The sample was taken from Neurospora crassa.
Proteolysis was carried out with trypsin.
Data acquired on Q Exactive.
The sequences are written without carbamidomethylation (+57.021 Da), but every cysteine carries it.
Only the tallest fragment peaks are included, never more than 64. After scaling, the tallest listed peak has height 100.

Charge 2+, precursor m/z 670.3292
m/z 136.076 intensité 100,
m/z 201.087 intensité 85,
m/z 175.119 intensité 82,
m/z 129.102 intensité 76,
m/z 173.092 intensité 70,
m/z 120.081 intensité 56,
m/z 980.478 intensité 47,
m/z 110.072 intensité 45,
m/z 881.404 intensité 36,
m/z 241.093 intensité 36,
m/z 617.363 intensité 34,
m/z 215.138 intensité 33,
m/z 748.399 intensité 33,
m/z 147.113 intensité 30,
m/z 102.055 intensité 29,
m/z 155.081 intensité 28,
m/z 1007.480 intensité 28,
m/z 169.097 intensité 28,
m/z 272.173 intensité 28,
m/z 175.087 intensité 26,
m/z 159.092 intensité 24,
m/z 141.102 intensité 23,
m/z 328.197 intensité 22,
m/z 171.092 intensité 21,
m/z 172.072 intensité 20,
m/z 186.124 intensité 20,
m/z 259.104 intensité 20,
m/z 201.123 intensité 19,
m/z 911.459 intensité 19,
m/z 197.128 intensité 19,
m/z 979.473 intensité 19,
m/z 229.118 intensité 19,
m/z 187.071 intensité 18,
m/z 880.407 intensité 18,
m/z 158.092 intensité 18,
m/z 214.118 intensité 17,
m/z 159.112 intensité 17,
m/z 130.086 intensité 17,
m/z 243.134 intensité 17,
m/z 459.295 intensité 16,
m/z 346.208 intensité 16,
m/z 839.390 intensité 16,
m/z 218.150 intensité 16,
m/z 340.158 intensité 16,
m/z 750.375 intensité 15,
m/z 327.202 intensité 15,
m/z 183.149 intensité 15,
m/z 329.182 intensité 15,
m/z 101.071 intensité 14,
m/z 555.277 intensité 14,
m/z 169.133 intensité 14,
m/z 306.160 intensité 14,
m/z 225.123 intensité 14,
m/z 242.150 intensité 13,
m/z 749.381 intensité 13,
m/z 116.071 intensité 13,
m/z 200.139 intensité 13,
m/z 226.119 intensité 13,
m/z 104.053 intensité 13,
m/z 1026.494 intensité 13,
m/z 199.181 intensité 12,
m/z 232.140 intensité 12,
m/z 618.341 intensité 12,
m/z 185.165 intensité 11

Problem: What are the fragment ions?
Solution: 147.113 y1 +K; 218.150 y2 +A; 346.208 y3 +Q; 459.295 y4 +L; 617.363 y6 +SA; 748.399 y7 +M; 911.459 y8 +Y; 1026.494 y9 +D; 201.087 b2 +AE; 129.102 y1-18; 130.086 y1-17; 200.139 y2-18; 201.123 y2-17; 328.197 y3-18; 329.182 y3-17; 173.092 a2; 101.071 immonium Q; 102.055 immonium E; 104.053 immonium M; 136.076 immonium Y

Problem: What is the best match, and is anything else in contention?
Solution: AELDYMSALQAK, probability 99%